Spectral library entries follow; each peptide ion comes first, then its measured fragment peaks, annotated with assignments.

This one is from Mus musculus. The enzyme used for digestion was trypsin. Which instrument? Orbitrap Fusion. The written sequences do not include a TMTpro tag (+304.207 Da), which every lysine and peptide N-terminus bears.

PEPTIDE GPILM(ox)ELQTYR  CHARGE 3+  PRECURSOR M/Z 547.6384
1453.732	11
1262.936	10
892.454	30 <y_7-CH4SO>
809.418	41 <y_6>
685.459	48 <b_4>
680.375	28 <y_5>
663.352	12 <y_5-NH3>
621.017	10
572.375	100 <b_3>
567.290	38 <y_4>
550.263	15 <y_4-NH3>
544.380	59 <a_3>
504.269	15
439.232	13 <y_3>
362.237	77 <b_1>
338.209	12
338.183	10 <y_2>
322.046	9
304.830	9
261.145	15
261.127	19 <LM(ox) internal>
258.595	9
258.585	10
242.151	15 <LQ internal>
240.421	8
239.766	9
237.125	12
230.171	10
220.574	9
197.129	17
192.075	9
181.535	12
180.103	20
177.113	14
175.119	19 <y_1>
173.129	26
169.777	8
148.061	54
142.523	7
142.319	7
142.013	8
136.133	7
136.076	11 <imm. Y>
125.626	7
122.045	6
116.187	7
Reliability: 99%

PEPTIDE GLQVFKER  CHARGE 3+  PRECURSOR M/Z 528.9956
1593.637	8
1487.660	9
1304.735	12
1300.733	13
1298.718	24
1295.704	16
1276.738	80
1274.739	48
1272.736	37
1270.723	100
1268.724	15
1266.703	79
1264.702	53
1262.704	61
1257.712	10
1253.697	16
1252.696	15
1249.674	11
1248.690	13
1245.682	15
1125.963	9
1110.659	11 <y_6>
982.609	12 <y_5>
849.520	10 <b_5>
719.439	12 <y_3-NH3>
715.932	45
714.430	59
712.924	63
712.424	38
706.415	11
705.425	14
704.909	15
704.411	10
702.451	17 <b_4>
674.455	12 <a_4>
623.420	8
603.380	33 <b_3>
556.290	9
493.723	8
485.805	8
475.323	34 <b_2>
475.299	8
426.085	10
418.236	10
388.289	10
370.085	9
362.238	19 <b_1>
357.651	9
322.242	10
305.216	11 <intact tag>
274.693	9
249.175	7
233.181	13
230.171	24
181.545	32
175.119	47 <y_1>
161.971	7
151.551	7
142.695	6
137.688	6
120.081	16 <imm. F>
112.091	6
112.087	6 <imm. R-NH3>
110.550	6
Reliability: 99%

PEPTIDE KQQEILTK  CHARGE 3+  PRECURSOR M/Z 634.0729
1591.969	10
1587.912	8
1585.951	73
1581.938	87
1580.945	12
1568.921	12
1564.915	18
1563.924	13
1509.906	20
1235.760	10 <b_5>
1211.557	9
1191.712	12
1189.715	14
1163.699	12 <y_7>
1145.690	10 <y_7-H2O>
1122.678	18 <b_4>
1078.634	16
1076.627	14
1048.638	13
1035.640	9 <y_6>
968.555	9
965.550	19
963.545	21
907.581	12 <y_5>
873.552	12
871.041	79
865.578	10 <b_2>
836.025	9
778.538	16 <y_4>
706.443	15
674.929	15 <b_6++>
665.454	35 <y_3>
618.386	29 <b_5++>
604.388	26
580.389	15
578.384	22
561.844	100 <b_4++>
561.344	10
552.370	46 <y_2>
547.846	23
497.322	18 <b_3++>
483.326	11
451.322	42 <y_1>
433.292	19 <b_2++>
409.204	9
388.290	20
355.267	11
305.215	27 <intact tag>
292.186	10
279.731	7
267.258	8
232.178	25
230.171	47
193.111	6
184.642	6
181.545	20
180.772	7
179.089	8
178.167	11
171.723	7
164.638	6
162.227	6
143.851	6
143.827	6
Reliability: 99%